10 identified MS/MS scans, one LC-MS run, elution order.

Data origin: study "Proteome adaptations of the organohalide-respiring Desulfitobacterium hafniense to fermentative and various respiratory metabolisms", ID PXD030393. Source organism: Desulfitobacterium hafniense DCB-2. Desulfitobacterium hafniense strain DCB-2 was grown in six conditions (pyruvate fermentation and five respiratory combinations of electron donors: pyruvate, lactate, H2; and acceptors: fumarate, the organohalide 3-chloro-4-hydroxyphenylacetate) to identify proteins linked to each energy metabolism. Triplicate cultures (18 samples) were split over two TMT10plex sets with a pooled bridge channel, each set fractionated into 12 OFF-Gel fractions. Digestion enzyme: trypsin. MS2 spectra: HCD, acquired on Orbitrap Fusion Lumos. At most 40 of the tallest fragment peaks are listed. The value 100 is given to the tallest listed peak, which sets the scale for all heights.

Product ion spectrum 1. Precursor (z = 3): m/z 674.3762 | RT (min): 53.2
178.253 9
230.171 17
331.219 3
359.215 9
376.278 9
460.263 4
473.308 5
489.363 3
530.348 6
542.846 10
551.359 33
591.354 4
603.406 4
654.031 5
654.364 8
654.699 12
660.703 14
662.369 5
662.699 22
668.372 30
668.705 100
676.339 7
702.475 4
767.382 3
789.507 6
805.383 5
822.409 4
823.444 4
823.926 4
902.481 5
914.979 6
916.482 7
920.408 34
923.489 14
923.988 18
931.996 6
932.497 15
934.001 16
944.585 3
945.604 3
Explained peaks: 376.278 is y1, 489.363 is y2, 603.406 is y3, 702.475 is y4, 789.507 is y5, 945.604 is y6, 473.308 is y6(2+), 551.359 is y7(2+), 359.215 is b1, 460.263 is b2, 676.339 is b4, 805.383 is b5, 920.408 is b6, 542.846 is y7-NH3(2+), 823.444 is y12-NH3(2+), 331.219 is a1, 668.372 is prec-H2O(3+), 668.705 is prec-NH3(3+), 230.171 is intact tag
Leading candidate: (tmt)-ETSEEDRRSVNIK(tmt)
Est. probability: 99%
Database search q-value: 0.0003; Protein's organism: Desulfitobacterium hafniense; Measured neutral mass: 2020.107 Da; Order not shown by the fragments: S3-E4

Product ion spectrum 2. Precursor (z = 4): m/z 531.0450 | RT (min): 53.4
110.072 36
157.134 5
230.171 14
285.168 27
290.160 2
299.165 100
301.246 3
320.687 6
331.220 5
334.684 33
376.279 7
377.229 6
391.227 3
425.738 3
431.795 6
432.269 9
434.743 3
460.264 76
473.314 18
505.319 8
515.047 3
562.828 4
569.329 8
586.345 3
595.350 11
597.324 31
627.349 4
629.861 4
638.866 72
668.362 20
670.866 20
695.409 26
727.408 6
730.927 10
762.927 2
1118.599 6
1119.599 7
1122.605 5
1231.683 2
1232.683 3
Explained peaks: 376.279 is y1, 505.319 is y2, 431.795 is y3(2+), 562.828 is y5(2+), 627.349 is y6(2+), 670.866 is y7(2+), 727.408 is y8(2+), 762.927 is y9(2+), 331.220 is b1, 460.264 is b2, 597.324 is b3, 299.165 is b3(2+), 668.362 is b4, 334.684 is b4(2+), 391.227 is b5(2+), 434.743 is b6(2+), 595.350 is y6-CH4SO(2+), 638.866 is y7-CH4SO(2+), 695.409 is y8-CH4SO(2+), 730.927 is y9-CH4SO(2+), 290.160 is b3-H2O(2+), 425.738 is b6-H2O(2+), 432.269 is a2, 569.329 is a3, 515.047 is prec-CH4SO(4+), 110.072 is H immonium, 230.171 is intact tag
Leading candidate: (tmt)-TEHAISEDM(ox)K(tmt)EK(tmt)
Est. probability: 99%
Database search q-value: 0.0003; Protein's organism: Desulfitobacterium hafniense; Measured neutral mass: 2120.151 Da; Order not shown by the fragments: D8-M9

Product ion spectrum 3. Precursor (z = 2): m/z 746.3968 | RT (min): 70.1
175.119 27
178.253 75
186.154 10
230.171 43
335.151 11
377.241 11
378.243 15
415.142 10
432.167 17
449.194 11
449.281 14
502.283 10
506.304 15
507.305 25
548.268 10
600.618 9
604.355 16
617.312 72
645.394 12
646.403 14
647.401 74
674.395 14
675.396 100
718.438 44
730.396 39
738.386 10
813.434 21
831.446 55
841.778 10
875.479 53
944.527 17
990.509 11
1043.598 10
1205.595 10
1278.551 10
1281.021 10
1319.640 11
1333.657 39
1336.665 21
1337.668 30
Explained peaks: 175.119 is y1, 335.151 is y2, 449.194 is y3, 548.268 is y4, 875.479 is y7, 990.509 is y8, 1205.595 is y10, 502.283 is b3, 617.312 is b4, 730.396 is b5, 831.446 is b6, 944.527 is b7, 1043.598 is b8, 432.167 is y3-NH3, 813.434 is b6-H2O, 230.171 is intact tag
Leading candidate: (tmt)-GNTDITIVNC(cam)R
Est. probability: 99%
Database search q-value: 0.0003; Protein's organism: Desulfitobacterium hafniense; Measured neutral mass: 1490.779 Da; Order not shown by the fragments: N2-T3

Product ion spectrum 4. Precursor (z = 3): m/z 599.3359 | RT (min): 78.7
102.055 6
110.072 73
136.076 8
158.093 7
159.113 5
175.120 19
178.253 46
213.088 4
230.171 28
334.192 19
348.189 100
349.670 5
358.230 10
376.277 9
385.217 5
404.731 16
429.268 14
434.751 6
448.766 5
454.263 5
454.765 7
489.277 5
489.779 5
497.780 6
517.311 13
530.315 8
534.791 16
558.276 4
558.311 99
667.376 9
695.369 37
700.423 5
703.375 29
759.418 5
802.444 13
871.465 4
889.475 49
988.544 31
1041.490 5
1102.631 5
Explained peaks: 175.120 is y1, 517.311 is y5, 703.375 is y7, 802.444 is y8, 889.475 is y9, 988.544 is y10, 358.230 is b1, 429.268 is b2, 558.311 is b3, 695.369 is b4, 348.189 is b4(2+), 404.731 is b5(2+), 454.263 is b6(2+), 497.780 is b7(2+), 158.093 is y1-NH3, 871.465 is y9-H2O, 530.315 is a3, 667.376 is a4, 102.055 is E immonium, 110.072 is H immonium, 230.171 is intact tag
Leading candidate: (tmt)-QAEHLVSVGESLAAR
Est. probability: 99%
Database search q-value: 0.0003; Protein's organism: Desulfitobacterium hafniense; Measured neutral mass: 1794.986 Da; Order not shown by the fragments: G9-E10, S11-A14

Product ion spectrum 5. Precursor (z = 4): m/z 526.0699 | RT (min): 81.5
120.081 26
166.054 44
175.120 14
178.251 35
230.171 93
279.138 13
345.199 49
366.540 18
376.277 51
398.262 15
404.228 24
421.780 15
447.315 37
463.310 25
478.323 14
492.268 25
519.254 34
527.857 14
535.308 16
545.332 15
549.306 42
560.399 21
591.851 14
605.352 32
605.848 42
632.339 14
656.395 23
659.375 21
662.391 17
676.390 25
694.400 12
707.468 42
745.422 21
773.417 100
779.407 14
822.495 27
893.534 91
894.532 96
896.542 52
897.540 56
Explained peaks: 376.277 is y1, 421.780 is b4(2+), 478.323 is b5(2+), 527.857 is b6(2+), 230.171 is intact tag
Leading candidate: (tmt)-K(tmt)PSAIVLDEAENK(tmt)
Est. probability: 90%
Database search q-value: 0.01; Protein's organism: Desulfitobacterium hafniense; Measured neutral mass: 2100.250 Da; Order not shown by the fragments: K1-A4, L7-N12
Likely interfering peptide: (tmt)-HEDK(tmt)ELIFIDTAGR [z=4] - 175.120 is y1, 404.228 is y4, 519.254 is y5, 632.339 is y6, 779.407 is y7

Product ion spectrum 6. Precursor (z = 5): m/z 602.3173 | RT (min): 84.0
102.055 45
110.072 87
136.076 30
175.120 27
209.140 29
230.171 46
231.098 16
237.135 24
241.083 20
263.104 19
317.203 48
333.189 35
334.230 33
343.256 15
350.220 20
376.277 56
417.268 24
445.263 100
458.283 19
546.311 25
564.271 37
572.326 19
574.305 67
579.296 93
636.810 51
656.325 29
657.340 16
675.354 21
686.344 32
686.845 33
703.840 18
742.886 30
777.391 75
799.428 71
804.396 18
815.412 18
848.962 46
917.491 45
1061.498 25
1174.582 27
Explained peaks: 175.120 is y1, 333.189 is y3, 777.391 is y7, 579.296 is y10(2+), 636.810 is y11(2+), 686.344 is y12(2+), 742.886 is y13(2+), 799.428 is y14(2+), 848.962 is y15(2+), 917.491 is y16(2+), 317.203 is b1, 445.263 is b2, 574.305 is b3, 675.354 is b4, 804.396 is b5, 1061.498 is b7, 1174.582 is b8, 656.325 is b9(2+), 657.340 is b4-H2O, 417.268 is a2, 546.311 is a3, 209.140 is internal HV-CO, 231.098 is internal ET, 237.135 is internal HV, 350.220 is internal IHV, 102.055 is E immonium, 110.072 is H immonium, 230.171 is intact tag, 686.845 is y12(2+) 13C
Leading candidate: (tmt)-SQETEEQIHVLIVDSHRPFAEGTR
Est. probability: 99%
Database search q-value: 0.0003; Protein's organism: Desulfitobacterium hafniense; Measured neutral mass: 3006.550 Da; Order not shown by the fragments: E6-Q7, S15-R17, P18-E21, G22-T23

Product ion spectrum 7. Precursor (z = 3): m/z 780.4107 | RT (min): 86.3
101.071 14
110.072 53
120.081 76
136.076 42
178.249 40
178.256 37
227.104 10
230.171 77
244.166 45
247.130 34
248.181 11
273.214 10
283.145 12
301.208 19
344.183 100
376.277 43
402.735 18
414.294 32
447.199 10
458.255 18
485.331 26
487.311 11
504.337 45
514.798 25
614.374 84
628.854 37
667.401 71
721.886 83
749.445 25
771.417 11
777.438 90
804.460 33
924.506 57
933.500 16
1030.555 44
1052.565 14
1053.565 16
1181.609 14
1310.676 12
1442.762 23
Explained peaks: 376.277 is y1, 504.337 is y2, 667.401 is y3, 804.460 is y4, 402.735 is y4(2+), 933.500 is y5, 1030.555 is y6, 301.208 is b1, 414.294 is b2, 485.331 is b3, 614.374 is b4, 777.438 is b5, 924.506 is b6, 1052.565 is b7, 1181.609 is b8, 487.311 is y2-NH3, 458.255 is y5-H2O(2+), 273.214 is a1, 749.445 is a5, 227.104 is internal PE, 101.071 is Q immonium, 110.072 is H immonium, 120.081 is F immonium, 136.076 is Y immonium, 230.171 is intact tag, 1053.565 is b7 13C
Leading candidate: (tmt)-ALAEYFQEQPEHYQK(tmt)
Est. probability: 99%
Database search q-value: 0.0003; Protein's organism: Desulfitobacterium hafniense; Measured neutral mass: 2338.210 Da; Order not shown by the fragments: none

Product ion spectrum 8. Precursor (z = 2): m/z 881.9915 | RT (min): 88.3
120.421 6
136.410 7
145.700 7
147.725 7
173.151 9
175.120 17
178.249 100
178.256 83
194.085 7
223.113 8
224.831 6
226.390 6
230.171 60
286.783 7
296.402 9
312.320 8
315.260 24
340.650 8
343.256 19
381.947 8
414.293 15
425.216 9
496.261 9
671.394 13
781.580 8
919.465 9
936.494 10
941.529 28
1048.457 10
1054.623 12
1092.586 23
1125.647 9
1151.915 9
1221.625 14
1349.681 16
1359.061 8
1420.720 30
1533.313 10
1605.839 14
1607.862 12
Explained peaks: 175.120 is y1, 425.216 is y3, 936.494 is y8, 1092.586 is y10, 1221.625 is y11, 1349.681 is y12, 1420.720 is y13, 343.256 is b1, 414.293 is b2, 671.394 is b4, 941.529 is b7, 1054.623 is b8, 1125.647 is b9, 919.465 is y8-NH3, 315.260 is a1, 230.171 is intact tag
Leading candidate: (tmt)-LAQEGVNIAVNYSR
Est. probability: 99%
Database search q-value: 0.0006; Protein's organism: Desulfitobacterium hafniense; Measured neutral mass: 1761.968 Da; Order not shown by the fragments: G5-V6, V10-N11, Y12-S13

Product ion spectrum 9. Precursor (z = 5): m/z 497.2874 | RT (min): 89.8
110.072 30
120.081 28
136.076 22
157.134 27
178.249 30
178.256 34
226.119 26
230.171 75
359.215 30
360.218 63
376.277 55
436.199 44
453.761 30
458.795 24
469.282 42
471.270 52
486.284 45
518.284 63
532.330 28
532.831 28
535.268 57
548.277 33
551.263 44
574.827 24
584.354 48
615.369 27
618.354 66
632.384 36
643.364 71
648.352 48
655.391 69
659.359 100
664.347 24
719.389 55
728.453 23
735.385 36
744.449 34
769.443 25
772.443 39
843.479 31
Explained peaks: 376.277 is y1, 458.795 is y6(2+), 532.330 is y7(2+), 618.354 is y9(2+), 453.761 is b4(2+), 518.284 is b5(2+), 574.827 is b6(2+), 120.081 is F immonium, 230.171 is intact tag, 532.831 is y7(2+) 13C
Leading candidate: (tmt)-GM(ox)DK(tmt)ELVGDFAAEIRK(tmt)
Est. probability: 90%
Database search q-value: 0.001; Protein's organism: Desulfitobacterium hafniense; Measured neutral mass: 2481.401 Da; Order not shown by the fragments: G1-K4, G8-D9, A11-R15

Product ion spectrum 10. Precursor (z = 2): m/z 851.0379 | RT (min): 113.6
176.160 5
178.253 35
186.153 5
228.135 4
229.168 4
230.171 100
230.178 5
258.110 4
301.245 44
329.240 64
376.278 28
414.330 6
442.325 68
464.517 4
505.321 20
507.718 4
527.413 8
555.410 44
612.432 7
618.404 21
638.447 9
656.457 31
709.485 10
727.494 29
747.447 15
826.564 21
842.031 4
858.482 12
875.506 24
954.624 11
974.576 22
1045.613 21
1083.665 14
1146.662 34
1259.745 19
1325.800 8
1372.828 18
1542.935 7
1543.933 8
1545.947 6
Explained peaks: 376.278 is y1, 505.321 is y2, 618.404 is y3, 747.447 is y4, 875.506 is y5, 974.576 is y6, 1045.613 is y7, 1146.662 is y8, 1259.745 is y9, 1372.828 is y10, 329.240 is b1, 442.325 is b2, 555.410 is b3, 656.457 is b4, 727.494 is b5, 826.564 is b6, 954.624 is b7, 1083.665 is b8, 1325.800 is b10, 858.482 is y5-NH3, 638.447 is b4-H2O, 709.485 is b5-H2O, 301.245 is a1, 414.330 is a2, 527.413 is a3, 842.031 is prec-H2O(2+), 228.135 is internal VQ, 258.110 is internal QE, 230.171 is intact tag
Leading candidate: (tmt)-VLITAVQELEK(tmt)
Est. probability: 99%
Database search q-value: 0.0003; Protein's organism: Desulfitobacterium hafniense; Measured neutral mass: 1700.061 Da; Order not shown by the fragments: none